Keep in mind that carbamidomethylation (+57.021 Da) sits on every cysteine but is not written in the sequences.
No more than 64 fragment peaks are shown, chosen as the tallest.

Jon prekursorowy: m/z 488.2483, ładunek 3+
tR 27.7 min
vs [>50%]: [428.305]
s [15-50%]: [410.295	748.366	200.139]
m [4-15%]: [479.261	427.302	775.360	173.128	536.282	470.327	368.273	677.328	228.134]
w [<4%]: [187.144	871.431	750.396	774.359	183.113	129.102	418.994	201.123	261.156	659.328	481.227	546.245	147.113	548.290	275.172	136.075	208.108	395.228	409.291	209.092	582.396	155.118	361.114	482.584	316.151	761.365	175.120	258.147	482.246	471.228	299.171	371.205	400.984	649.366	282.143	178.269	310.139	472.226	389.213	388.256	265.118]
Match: QFLIYNEDHKR - 90%
Modifications: none
Chemical formula: C66H99N19O19
Monoisotopic mass: 1461.7365 Da
Share of listed intensity explained: 5%
Cleavages seen: 3 of 10
Source protein: Macrophage mannose receptor 1 (Mrc1, Q61830)
Location: 24-34
Taxon: Mus musculus
Peaks accounted for: Imm-Y = 136.075 | y1 = 175.120 | b3-H2O = 371.205 | b3 = 389.213 | y7-H2O^2 = 472.226 | y7^2 = 481.227 | precursor-H2O^3 = 482.246 | precursor-NH3^3 = 482.584 | y10-NH3^2 = 659.328
Further peaks fit a co-eluting peptide: NLAECLQK (2+, m/z 488.25): y1 = 147.113 | b2 = 228.134 | y2 = 275.172 | b3 = 299.171 | y3 = 388.256 | y4 = 548.290 | y5 = 677.328 | y6 = 748.366

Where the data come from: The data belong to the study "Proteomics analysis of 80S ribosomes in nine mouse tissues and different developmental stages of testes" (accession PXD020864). Sample organism: Mus musculus. Sample conditions: material: liver; time: adult; extract: 80S ribosome (monosome) proteins. The protease here was trypsin. Instrument used: Orbitrap Fusion Lumos. Fragmentation used: HCD.